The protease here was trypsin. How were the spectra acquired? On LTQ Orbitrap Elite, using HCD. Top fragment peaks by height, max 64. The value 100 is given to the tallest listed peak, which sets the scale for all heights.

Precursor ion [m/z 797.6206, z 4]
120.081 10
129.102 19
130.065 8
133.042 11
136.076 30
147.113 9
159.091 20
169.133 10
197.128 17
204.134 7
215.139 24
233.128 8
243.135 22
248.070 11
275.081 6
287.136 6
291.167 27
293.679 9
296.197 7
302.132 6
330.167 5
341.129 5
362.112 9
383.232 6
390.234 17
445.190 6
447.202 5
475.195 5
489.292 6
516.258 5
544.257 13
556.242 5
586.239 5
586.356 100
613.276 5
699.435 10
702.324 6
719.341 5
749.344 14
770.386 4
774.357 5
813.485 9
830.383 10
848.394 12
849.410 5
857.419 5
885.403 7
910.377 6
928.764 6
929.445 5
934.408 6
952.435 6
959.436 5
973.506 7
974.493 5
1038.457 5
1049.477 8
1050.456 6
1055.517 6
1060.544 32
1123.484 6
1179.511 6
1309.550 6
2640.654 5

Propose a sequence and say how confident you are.
LESDVSAQMEYC[Carbamidomethyl]RTPC[Carbamidomethyl]TVSC[Carbamidomethyl]NIPVVSGK, probability 99%

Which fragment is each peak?
129.102 → y1-H2O
133.042 → immonium C(cam)
136.076 → immonium Y
147.113 → y1
169.133 → internal-PV-CO
197.128 → internal-PV
204.134 → y2
215.139 → a2
243.135 → b2
248.070 → internal-SC[Carbamidomethyl]
275.081 → internal-C[Carbamidomethyl]N
287.136 → internal-SAQ
291.167 → y3
293.679 → y6²⁺
296.197 → internal-PVV
302.132 → internal-SDV
330.167 → b3
362.112 → internal-SC[Carbamidomethyl]N
390.234 → y4
445.190 → b4
475.195 → internal-SC[Carbamidomethyl]NI
544.257 → b5
586.356 → y6
613.276 → b6-H2O
699.435 → y7
702.324 → b7
813.485 → y8
830.383 → b8
959.436 → y17-NH3²⁺
973.506 → y9
1049.477 → y18²⁺
1060.544 → y10

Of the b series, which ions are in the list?
b2, b3, b4, b5, b7 and b8.

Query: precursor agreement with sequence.
We calculate m/z 797.6186, so the error is +2.5 ppm.

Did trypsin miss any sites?
1: after R13.